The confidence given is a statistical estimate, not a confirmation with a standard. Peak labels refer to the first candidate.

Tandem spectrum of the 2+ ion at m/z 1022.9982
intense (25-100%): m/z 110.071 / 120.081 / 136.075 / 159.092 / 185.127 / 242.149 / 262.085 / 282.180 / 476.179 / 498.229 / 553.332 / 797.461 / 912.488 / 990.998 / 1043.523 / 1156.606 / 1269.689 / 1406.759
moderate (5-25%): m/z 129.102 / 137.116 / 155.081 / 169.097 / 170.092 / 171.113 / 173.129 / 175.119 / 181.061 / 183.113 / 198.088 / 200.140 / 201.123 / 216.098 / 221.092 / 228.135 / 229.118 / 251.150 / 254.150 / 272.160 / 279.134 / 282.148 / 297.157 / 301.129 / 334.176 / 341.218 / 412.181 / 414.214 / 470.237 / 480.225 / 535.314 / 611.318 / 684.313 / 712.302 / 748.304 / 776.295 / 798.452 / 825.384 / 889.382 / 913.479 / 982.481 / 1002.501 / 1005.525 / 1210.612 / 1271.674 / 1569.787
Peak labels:
- y1, 185.127
- y2, 272.160
- y5, 553.332
- y7, 797.461
- y8, 912.488
- y9, 1043.523
- y10, 1156.606
- y11, 1269.689
- y12, 1406.759
- y13, 1569.787
- b2, 262.085
- b4, 476.179
- b6, 776.295
- b7, 889.382
- y2-H2O, 254.150
- y5-H2O, 535.314
- b2-CH4SO, 198.088
- b3-CH4SO, 297.157
- b4-CH4SO, 412.181
- b6-CH4SO, 712.302
- b7-CH4SO, 825.384
- a6, 748.304
- prec-CH4SO 2+, 990.998
- int(PA), 169.097
- int(IS-CO), 173.129
- int(IS-H2O), 183.113
- int(IS), 201.123
- int(HL), 251.150
- int(IPA), 282.180
- int(YH), 301.129
- int(YHL), 414.214
- imm H, 110.071
- imm Y, 136.075
Call: NM(ox)VDYHLIMDMIPAISR(+10)
Reliability: 99%
Mass error: -0.0 ppm | Cleavages seen: 11 of 16 | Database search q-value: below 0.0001 | Observed mass: 2043.982 Da

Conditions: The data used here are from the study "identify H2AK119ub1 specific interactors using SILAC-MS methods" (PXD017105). This one is from Homo sapiens. Protease used: trypsin. The fragmentation method was HCD, and the measurements were made on Q Exactive.